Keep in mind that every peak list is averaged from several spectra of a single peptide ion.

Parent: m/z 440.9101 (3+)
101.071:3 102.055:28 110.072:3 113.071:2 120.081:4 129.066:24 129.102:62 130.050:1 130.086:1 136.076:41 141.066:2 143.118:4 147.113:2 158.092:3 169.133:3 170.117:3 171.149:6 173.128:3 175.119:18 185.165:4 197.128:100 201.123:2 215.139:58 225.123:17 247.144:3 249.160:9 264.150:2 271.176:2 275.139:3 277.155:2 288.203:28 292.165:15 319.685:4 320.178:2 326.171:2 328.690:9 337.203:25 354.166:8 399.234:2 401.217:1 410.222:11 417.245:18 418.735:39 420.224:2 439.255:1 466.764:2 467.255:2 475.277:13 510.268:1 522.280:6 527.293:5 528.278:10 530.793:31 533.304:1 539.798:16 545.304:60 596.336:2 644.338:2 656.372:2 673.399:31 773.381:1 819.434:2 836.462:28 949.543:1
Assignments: 545.304 [y4]; 215.139 [a2]; 136.076 [Y immonium]; 418.735 [y6++]; 673.399 [y5]; 530.793 [y8-H2O++]; 288.203 [y2]; 102.055 [a1]; 836.462 [y6]; 337.203 [y5++]; 175.119 [y1]; 417.245 [y3]; 225.123 [b2-H2O]; 539.798 [y8++]; 292.165 [int YK]; 475.277 [y7++]; 410.222 [y6-NH3++]; 528.278 [y4-NH3]; 328.690 [y5-NH3++]; 249.160 [int IY-CO]; 354.166 [b3-H2O]; 527.293 [y4-H2O]; 158.092 [y1-NH3]; 101.071 [Q immonium]; 656.372 [y5-NH3]; 271.176 [y2-NH3]; 420.224 [int YKQ]; 819.434 [y6-NH3]; 596.336 [y9++]; 277.155 [int IY]; 399.234 [y3-H2O]; 264.150 [y4-H2O++]; 466.764 [y7-NH3++]; 533.304 [int IYKQ]; 949.543 [y7]
Potential peptides:
  EIEIYKQELR | 99%
PTMs: none | Chemical formula: C59H97N15O19 | Protein: Phosphoenolpyruvate-protein phosphotransferase (ptsI, P08839) | Taxon: Escherichia coli | Order taken from the database: none

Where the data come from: The sample under study is from Escherichia coli. MS2 fragmentation method: HCD.